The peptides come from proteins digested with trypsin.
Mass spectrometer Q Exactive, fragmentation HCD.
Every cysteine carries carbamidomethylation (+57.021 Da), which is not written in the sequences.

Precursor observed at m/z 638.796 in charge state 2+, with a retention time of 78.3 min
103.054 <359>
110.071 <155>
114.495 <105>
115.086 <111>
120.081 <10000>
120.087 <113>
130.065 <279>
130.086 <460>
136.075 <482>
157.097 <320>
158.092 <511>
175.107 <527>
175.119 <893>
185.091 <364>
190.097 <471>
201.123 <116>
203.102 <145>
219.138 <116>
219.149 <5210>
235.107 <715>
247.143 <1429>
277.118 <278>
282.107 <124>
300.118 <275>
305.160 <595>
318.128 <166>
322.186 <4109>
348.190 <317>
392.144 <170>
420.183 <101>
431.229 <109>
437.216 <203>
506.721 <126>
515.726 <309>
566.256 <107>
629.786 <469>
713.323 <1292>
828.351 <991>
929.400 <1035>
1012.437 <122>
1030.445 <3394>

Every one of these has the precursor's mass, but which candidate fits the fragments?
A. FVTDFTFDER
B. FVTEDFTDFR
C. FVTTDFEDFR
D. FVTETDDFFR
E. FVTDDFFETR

Option C, FVTTDFEDFR.

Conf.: firm, 99%
Annotation: 120.081 is immonium F; 158.092 is y1-NH3; 175.107 is internal-TT-CO; 175.119 is y1; 185.091 is internal-TT-H2O; 201.123 is internal-VT; 203.102 is internal-TT; 219.149 is a2; 247.143 is b2; 277.118 is internal-FE; 300.118 is internal-TTD-H2O; 305.160 is y2-NH3; 318.128 is internal-TTD; 322.186 is y2; 348.190 is b3; 392.144 is internal-DFE; 420.183 is y3-NH3; 431.229 is b4-H2O; 437.216 is y3; 506.721 is y8-H2O++; 515.726 is y8++; 566.256 is y4; 629.786 is p-H2O++; 713.323 is y5; 828.351 is y6; 929.400 is y7; 1012.437 is y8-H2O; 1030.445 is y8